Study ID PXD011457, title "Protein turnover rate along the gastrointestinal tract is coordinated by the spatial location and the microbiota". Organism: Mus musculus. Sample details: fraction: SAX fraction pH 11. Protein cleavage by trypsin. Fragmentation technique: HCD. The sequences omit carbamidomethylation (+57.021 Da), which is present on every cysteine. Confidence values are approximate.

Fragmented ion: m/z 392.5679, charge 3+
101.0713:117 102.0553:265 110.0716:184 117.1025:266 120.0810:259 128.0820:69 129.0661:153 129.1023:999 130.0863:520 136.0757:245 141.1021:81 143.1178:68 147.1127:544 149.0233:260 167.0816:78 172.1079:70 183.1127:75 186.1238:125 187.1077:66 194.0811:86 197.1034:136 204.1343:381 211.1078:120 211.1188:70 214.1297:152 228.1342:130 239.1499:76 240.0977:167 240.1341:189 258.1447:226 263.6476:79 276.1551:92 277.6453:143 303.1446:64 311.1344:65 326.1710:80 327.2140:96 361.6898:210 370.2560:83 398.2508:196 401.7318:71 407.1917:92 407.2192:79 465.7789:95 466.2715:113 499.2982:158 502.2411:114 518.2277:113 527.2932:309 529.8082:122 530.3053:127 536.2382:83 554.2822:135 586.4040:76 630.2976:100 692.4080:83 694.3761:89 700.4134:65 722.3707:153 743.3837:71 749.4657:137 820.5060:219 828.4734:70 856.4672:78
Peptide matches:
- VQQAYRLLGK (0.99)
Modified residues: none; Chemical formula: C53H90N16O14; Monoisotopic mass: 1174.6822 Da; Error: -0.3 ppm; Bonds covered: 6 of 9; Source protein: Syndetin (Vps50, Q8CI71); Protein positions: 256-265; Organism: Mus musculus; Neutral mass: 1174.682 Da; Order not fixed by the main ion series: V1-Q2, R6-L8
Fragment annotation: 101.0713 (immonium Q) | 129.1023 (y1-18) | 130.0863 (y1-17) | 136.0757 (immonium Y) | 147.1127 (y1) | 186.1238 (y2-18) | 187.1077 (y2-17) | 204.1343 (y2) | 211.1078 (b2-17) | 228.1342 (b2) | 466.2715 (y8-17^2+) | 530.3053 (y9-17^2+) | 586.4040 (y5) | 749.4657 (y6) | 820.5060 (y7)
Likely also present: GRIAELEMEK, 3+, precursor 392.54. Ions: 214.1297 (b2) | 276.1551 (y2) | 327.2140 (b3) | 398.2508 (b4) | 527.2932 (b5) | 536.2382 (y4)